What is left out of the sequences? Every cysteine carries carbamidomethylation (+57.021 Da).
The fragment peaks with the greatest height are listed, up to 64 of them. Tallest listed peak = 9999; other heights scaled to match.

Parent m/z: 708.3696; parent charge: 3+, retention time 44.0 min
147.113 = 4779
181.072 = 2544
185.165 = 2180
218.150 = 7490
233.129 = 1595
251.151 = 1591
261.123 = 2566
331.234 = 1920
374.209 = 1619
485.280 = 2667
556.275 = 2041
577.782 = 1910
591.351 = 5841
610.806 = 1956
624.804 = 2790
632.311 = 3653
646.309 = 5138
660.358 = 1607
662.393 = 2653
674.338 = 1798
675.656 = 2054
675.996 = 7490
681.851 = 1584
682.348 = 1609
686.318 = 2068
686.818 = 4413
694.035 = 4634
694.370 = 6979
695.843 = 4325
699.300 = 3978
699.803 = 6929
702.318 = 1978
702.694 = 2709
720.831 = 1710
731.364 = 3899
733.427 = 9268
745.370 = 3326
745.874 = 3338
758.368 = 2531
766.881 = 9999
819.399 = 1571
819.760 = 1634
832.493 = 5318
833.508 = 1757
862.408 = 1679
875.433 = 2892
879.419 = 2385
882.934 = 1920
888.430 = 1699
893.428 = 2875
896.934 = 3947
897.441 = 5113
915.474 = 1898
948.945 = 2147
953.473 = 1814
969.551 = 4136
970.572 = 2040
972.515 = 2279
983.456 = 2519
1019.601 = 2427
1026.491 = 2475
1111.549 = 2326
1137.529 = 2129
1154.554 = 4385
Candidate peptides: {"(carb)-HIYREHFQHVAAPYIAK": "99%"}
Chemical formula: C99H143N29O24; Backbone bonds with an ion: 12 of 16; Source protein: Activity-dependent neuroprotector homeobox protein (ADNP, Q9H2P0); Organism: Homo sapiens; Order not shown by the fragments: Y3-H6, P13-Y14
Labelled peaks: 147.113 y1, 218.150 y2, 331.234 y3, 591.351 y5, 662.393 y6, 733.427 y7, 832.493 y8, 969.551 y9, 485.280 y9++, 915.474 y15++, 181.072 b1, 879.419 b6, 1026.491 b7, 1154.554 b8, 577.782 b8++, 646.309 b9++, 695.843 b10++, 731.364 b11++, 766.881 b12++, 896.934 b14++, 953.473 b15++, 1137.529 b8-NH3, 758.368 b12-NH3++, 888.430 b14-NH3++, 702.694 precursor-NH3+++, 233.129 int(PY-CO), 261.123 int(PY), 374.209 int(PYI), 897.441 b14++ M+1

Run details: The biological material was derived from Homo sapiens. Sample details: strain: U2OS; treatment: hydroxyurea; time: 24 h; extract: His10-SUMO-2 conjugate purification (denaturing). The proteins underwent trypsin digestion. Ion dissociation was performed by HCD.